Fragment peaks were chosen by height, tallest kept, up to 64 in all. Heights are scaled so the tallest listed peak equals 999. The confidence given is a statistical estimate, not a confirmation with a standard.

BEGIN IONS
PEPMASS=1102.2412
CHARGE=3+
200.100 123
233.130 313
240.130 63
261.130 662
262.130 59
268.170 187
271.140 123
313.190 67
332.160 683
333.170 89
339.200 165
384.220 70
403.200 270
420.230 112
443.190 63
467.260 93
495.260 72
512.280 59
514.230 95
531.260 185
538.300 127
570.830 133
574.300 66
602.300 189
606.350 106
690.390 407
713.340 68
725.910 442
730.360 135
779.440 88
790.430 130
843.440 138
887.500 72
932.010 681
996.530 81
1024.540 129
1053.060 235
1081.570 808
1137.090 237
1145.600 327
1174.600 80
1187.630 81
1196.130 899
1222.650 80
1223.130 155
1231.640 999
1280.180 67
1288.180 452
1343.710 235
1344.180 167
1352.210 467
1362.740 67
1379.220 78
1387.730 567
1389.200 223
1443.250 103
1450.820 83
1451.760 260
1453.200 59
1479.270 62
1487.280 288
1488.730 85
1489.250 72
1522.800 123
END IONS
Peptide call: M[+15.9949]LAAQAQLATQGGGQPSVEAPAAPRPTATQLTR (near certain)
PTMs: oxidation on M1 | Chemical formula: C139H234N44O47S | Cleavages seen: 20 of 32 | Source protein: Mitochondrial glutamate carrier 1 (Slc25a22, A0A0G2K5L2) | Measured neutral mass: 3303.702 Da | Residues the ladder does not order: M1-L2, G14-Q15, P16-E19, P21-A22, P24-R25, T27-A28, T29-R33
Interpreted peaks: y25²⁺ = 1231.640; y24²⁺ = 1196.130; y22²⁺ = 1081.570; b3 = 332.160; y18²⁺ = 932.010; b2 = 261.130; y28²⁺ = 1387.730; y27²⁺ = 1352.210; y26²⁺ = 1288.180; y14²⁺ = 725.910; y13²⁺ = 690.390; y23²⁺ = 1145.600; a2 = 233.130; y30²⁺ = 1487.280; b4 = 403.200; y29²⁺ = 1451.760; y23-NH3²⁺ = 1137.090; y21²⁺ = 1053.060; y27-NH3²⁺ = 1343.710; b6 = 602.300; b5 = 531.260; b28²⁺ = 1344.180; b4-CH4SO = 339.200; y25-NH3²⁺ = 1223.130; b8 = 843.440; b7 = 730.360; y10²⁺ = 570.830; y7 = 790.430; y20²⁺ = 1024.540; b6-CH4SO = 538.300; int. AAQ = 271.140; y31²⁺ = 1522.800; y11²⁺ = 606.350; y29-NH3²⁺ = 1443.250; b5-NH3 = 514.230; b5-CH4SO = 467.260; b8-CH4SO = 779.440; y14 = 1450.820; y24-NH3²⁺ = 1187.630; y25-H2O²⁺ = 1222.650; y28-NH3²⁺ = 1379.220; y8 = 887.500; b7-NH3 = 713.340; int. AQL = 313.190; y13-NH3 = 1362.740; a6 = 574.300

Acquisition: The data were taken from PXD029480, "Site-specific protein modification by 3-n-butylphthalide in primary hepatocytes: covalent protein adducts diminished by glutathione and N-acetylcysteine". Origin (species): Rattus norvegicus. The digestion used trypsin. Spectra were acquired on Q Exactive HF-X.